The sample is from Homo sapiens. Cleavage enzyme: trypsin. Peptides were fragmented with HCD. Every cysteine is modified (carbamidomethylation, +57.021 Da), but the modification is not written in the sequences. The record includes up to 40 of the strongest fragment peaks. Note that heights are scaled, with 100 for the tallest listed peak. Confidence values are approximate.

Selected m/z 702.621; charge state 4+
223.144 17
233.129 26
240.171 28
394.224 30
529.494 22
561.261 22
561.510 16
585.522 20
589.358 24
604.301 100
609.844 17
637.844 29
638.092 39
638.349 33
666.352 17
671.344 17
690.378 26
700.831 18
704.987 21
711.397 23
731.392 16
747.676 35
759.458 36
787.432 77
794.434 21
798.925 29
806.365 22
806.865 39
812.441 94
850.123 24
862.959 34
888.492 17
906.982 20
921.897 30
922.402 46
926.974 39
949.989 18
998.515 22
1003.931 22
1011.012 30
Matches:
- RPWLSATPSSGASAARQAGPAPAAATAASK (confidence 90%)
Modifications: none; Theoretical neutral mass: 2806.4474 Da; Explained intensity: 36%; Bond coverage: 8 of 29; Protein match: Death-inducer obliterator 1 (DIDO1, Q9BTC0); Species: Homo sapiens; Order not fixed by the main ion series: R1-A6, S9-R16, A18-G19, P20-A21, A23-K30
Peaks accounted for:
223.144 17 ?
233.129 26 ?
240.171 28 ?
394.224 30 y9++
529.494 22 ?
561.261 22 ?
561.510 16 ?
585.522 20 ?
589.358 24 ?
604.301 100 ?
609.844 17 ?
637.844 29 ?
638.092 39 ?
638.349 33 ?
666.352 17 ?
671.344 17 ?
690.378 26 y8
700.831 18 ?
704.987 21 ?
711.397 23 b6
731.392 16 ?
747.676 35 ?
759.458 36 ?
787.432 77 y9
794.434 21 b7-H2O
798.925 29 b16++
806.365 22 ?
806.865 39 ?
812.441 94 b7
850.123 24 ?
862.959 34 b17++
888.492 17 ?
906.982 20 ?
921.897 30 ?
922.402 46 ?
926.974 39 b19++
949.989 18 y22++
998.515 22 y23++
1003.931 22 ?
1011.012 30 b21++